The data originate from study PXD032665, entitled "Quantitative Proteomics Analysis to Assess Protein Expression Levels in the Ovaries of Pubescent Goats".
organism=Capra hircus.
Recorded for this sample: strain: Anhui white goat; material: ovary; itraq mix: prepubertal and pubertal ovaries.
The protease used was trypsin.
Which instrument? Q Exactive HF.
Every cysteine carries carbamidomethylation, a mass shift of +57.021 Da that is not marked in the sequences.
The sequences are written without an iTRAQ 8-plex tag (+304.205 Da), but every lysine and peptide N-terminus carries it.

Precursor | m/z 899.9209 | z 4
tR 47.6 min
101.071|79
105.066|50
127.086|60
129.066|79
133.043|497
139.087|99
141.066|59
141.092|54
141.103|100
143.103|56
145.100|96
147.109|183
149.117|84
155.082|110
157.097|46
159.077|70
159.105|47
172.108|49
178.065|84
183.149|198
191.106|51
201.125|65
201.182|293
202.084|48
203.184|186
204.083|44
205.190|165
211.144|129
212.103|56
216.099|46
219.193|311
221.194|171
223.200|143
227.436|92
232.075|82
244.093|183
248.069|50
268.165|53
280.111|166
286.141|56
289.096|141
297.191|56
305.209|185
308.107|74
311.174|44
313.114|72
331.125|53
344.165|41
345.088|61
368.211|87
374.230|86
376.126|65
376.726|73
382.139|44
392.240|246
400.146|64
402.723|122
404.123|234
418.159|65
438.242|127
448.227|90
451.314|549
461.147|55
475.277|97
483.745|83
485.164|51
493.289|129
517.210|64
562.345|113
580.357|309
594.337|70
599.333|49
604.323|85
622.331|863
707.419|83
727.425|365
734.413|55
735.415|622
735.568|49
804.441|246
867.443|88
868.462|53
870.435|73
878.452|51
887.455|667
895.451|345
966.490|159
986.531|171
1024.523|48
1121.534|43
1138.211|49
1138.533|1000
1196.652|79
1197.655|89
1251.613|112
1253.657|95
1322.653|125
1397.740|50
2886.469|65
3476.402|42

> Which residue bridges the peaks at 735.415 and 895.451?
The residue matching the gap of 160.036 is cysteine (C) with carbamidomethylation, residue mass 160.031.

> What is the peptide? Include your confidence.
STELCAGDLAGGTDSCQGDSGGPLVCFEK
Probability: 99%

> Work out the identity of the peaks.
{"imm. Q": 101.071, "int(GP-CO)": 127.086, "int(AG)": 129.066, "imm. C(cam)": 133.043, "int(GT-H2O)": 141.066, "int(GP)": 155.082, "int(GT)": 159.077, "int(PL-CO)": 183.149, "int(PL)": 211.144, "int(GGP)": 212.103, "int(GGT)": 216.099, "int(CA)": 232.075, "int(AGD)": 244.093, "int(SC)": 248.069, "int(GPL)": 268.165, "int(CF-CO)": 280.111, "int(CQ)": 289.096, "whole tag": 305.209, "int(CF)": 308.107, "int(GGTD)": 331.125, "int(SCQ)": 376.126, "b1": 392.240, "int(CAGD)": 404.123, "y1": 451.314, "b2-H2O": 475.277, "b2": 493.289, "y2-H2O": 562.345, "y2": 580.357, "a3": 594.337, "b3-H2O": 604.323, "b3": 622.331, "a4": 707.419, "y3": 727.425, "b4": 735.415, "y4-NH3": 870.435, "y4": 887.455, "b5": 895.451, "b6": 966.490, "y5": 986.531, "b8": 1138.533, "y7": 1196.652, "y7 13C": 1197.655, "b9": 1251.613, "y8": 1253.657, "b10": 1322.653, "y10": 1397.740}

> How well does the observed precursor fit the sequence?
The mass error is -4.0 ppm, as the calculated m/z is 899.9245.

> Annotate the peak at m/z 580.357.
Identity of m/z 580.357: y2 - the last 2 residues (EK), charge 1+.

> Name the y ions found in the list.
y1, y2, y3, y4, y5, y7, y8 and y10.

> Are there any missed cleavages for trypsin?
No, none.